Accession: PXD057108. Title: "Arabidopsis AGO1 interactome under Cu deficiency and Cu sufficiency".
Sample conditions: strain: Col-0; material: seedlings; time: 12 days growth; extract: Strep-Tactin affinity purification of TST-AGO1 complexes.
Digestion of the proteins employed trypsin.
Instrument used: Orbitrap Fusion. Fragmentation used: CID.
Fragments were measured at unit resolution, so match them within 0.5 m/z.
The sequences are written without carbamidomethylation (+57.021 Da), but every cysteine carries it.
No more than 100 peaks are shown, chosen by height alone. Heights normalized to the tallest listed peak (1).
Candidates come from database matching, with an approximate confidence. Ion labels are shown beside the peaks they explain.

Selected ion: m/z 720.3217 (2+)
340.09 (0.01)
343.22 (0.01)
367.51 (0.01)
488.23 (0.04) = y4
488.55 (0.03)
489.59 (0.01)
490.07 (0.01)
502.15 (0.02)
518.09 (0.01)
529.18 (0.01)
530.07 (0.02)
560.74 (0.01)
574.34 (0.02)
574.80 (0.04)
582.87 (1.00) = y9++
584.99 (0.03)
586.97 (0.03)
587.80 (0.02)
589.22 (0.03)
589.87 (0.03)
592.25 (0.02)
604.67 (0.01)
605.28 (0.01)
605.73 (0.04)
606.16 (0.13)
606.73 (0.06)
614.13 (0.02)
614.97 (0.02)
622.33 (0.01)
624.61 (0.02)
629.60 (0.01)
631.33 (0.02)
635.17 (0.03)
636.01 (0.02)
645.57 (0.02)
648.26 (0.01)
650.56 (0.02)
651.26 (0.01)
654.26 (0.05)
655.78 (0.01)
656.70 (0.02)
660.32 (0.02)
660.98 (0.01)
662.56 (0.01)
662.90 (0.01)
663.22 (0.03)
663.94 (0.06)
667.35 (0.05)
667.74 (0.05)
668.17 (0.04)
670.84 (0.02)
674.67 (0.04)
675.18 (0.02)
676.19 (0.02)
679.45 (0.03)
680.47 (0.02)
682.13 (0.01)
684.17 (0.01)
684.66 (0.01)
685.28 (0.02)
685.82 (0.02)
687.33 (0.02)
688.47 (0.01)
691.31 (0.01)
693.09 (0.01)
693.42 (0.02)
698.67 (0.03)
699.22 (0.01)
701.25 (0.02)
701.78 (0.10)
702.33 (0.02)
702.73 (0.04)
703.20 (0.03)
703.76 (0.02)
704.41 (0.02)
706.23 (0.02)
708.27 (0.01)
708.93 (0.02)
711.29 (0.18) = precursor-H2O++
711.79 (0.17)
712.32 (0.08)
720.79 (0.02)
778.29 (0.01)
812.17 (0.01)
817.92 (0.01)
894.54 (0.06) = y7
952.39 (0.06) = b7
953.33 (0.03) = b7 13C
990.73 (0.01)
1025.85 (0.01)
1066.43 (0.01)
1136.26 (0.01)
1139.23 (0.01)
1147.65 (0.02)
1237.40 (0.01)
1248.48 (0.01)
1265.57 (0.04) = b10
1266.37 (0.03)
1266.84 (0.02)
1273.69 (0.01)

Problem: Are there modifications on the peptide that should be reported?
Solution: None.

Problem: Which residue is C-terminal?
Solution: Arginine [R].

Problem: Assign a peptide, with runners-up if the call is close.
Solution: CDNRYNEIAER (0.95)

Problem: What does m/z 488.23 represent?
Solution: At m/z 488.23: y4, corresponding to the last 4 residues (IAER), charge 1+.

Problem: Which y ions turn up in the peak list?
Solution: y4, y7 and y9.

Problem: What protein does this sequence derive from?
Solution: Calcium-binding EF hand family protein (AN1_LOCUS2300, A0A654ECX6), residues 669 to 679 (not unique: other genes encoding it, 4).

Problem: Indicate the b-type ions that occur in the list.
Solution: b7 and b10.